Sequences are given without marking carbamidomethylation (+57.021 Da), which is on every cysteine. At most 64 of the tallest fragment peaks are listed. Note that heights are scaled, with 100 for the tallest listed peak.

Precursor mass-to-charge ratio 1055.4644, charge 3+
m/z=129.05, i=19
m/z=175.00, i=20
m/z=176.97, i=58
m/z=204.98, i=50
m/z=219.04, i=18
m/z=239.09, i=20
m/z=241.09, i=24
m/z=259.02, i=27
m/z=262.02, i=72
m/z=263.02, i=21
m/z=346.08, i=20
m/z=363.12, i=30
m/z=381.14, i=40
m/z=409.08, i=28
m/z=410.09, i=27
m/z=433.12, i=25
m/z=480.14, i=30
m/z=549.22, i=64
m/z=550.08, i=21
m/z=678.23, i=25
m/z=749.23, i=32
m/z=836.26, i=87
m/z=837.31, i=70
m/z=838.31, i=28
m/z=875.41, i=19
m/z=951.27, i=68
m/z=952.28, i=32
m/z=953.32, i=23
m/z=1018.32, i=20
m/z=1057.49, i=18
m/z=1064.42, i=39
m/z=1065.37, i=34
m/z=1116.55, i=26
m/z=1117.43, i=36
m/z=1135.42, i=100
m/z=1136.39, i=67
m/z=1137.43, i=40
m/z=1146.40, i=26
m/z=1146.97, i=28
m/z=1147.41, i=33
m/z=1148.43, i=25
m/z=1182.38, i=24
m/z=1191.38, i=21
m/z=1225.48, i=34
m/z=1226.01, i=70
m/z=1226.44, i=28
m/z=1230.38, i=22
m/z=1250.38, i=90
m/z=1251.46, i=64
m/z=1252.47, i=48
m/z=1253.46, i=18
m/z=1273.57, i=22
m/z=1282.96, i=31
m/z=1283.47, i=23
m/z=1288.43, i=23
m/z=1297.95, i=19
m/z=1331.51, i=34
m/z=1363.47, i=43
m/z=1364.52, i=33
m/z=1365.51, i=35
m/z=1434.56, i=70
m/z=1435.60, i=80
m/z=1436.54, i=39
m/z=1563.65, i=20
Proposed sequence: GFGFVEM(ox)SSEEEEQKAIDALDSAEWMGR
Reliability: confident
PTMs: oxidation on M7 | Theoretical neutral mass: 3163.3750 Da | Error: -1.2 ppm | Backbone bonds with an ion: 17 of 27 | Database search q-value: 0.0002 | Protein match: RNA-binding region RNP-1 (Tery_4701, Q10VR0) | Location: 43-70 | Protein's organism: Trichodesmium erythraeum | Measured neutral mass: 3163.371 Da
Fragment matches:
m/z=129.05, i=19, annotation=?
m/z=175.00, i=20, annotation=y1+
m/z=176.97, i=58, annotation=a2+
m/z=204.98, i=50, annotation=b2+
m/z=219.04, i=18, annotation=?
m/z=239.09, i=20, annotation=?
m/z=241.09, i=24, annotation=?
m/z=259.02, i=27, annotation=?
m/z=262.02, i=72, annotation=b3+
m/z=263.02, i=21, annotation=?
m/z=346.08, i=20, annotation=y3-NH3+
m/z=363.12, i=30, annotation=y3+
m/z=381.14, i=40, annotation=?
m/z=409.08, i=28, annotation=b4+
m/z=410.09, i=27, annotation=?
m/z=433.12, i=25, annotation=?
m/z=480.14, i=30, annotation=a5+
m/z=549.22, i=64, annotation=y4+
m/z=550.08, i=21, annotation=y4+ isotope
m/z=678.23, i=25, annotation=y5+
m/z=749.23, i=32, annotation=y6+
m/z=836.26, i=87, annotation=y7+
m/z=837.31, i=70, annotation=?
m/z=838.31, i=28, annotation=?
m/z=875.41, i=19, annotation=?
m/z=951.27, i=68, annotation=y8+
m/z=952.28, i=32, annotation=y8+ isotope
m/z=953.32, i=23, annotation=?
m/z=1018.32, i=20, annotation=?
m/z=1057.49, i=18, annotation=?
m/z=1064.42, i=39, annotation=y9+
m/z=1065.37, i=34, annotation=?
m/z=1116.55, i=26, annotation=?
m/z=1117.43, i=36, annotation=?
m/z=1135.42, i=100, annotation=y10+
m/z=1136.39, i=67, annotation=y10+ isotope
m/z=1137.43, i=40, annotation=?
m/z=1146.40, i=26, annotation=?
m/z=1146.97, i=28, annotation=?
m/z=1147.41, i=33, annotation=y20++
m/z=1148.43, i=25, annotation=?
m/z=1182.38, i=24, annotation=y21-NH3++ or y21-H2O++
m/z=1191.38, i=21, annotation=y21++
m/z=1225.48, i=34, annotation=?
m/z=1226.01, i=70, annotation=?
m/z=1226.44, i=28, annotation=?
m/z=1230.38, i=22, annotation=?
m/z=1250.38, i=90, annotation=y11+
m/z=1251.46, i=64, annotation=y11+ isotope
m/z=1252.47, i=48, annotation=?
m/z=1253.46, i=18, annotation=?
m/z=1273.57, i=22, annotation=?
m/z=1282.96, i=31, annotation=?
m/z=1283.47, i=23, annotation=?
m/z=1288.43, i=23, annotation=?
m/z=1297.95, i=19, annotation=?
m/z=1331.51, i=34, annotation=?
m/z=1363.47, i=43, annotation=y12+
m/z=1364.52, i=33, annotation=y12+ isotope
m/z=1365.51, i=35, annotation=?
m/z=1434.56, i=70, annotation=y13+
m/z=1435.60, i=80, annotation=?
m/z=1436.54, i=39, annotation=?
m/z=1563.65, i=20, annotation=?

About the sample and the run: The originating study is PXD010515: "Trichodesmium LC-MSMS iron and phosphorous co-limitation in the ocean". Material from Trichodesmium erythraeum IMS101 was analysed. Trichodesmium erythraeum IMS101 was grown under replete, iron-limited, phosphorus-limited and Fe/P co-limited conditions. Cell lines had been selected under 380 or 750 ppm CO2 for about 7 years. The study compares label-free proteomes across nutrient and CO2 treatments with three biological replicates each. Sample details: strain: IMS101. Protein cleavage by trypsin. Data acquired on Orbitrap Fusion. MS2 resolution: low (0.5 m/z tolerance).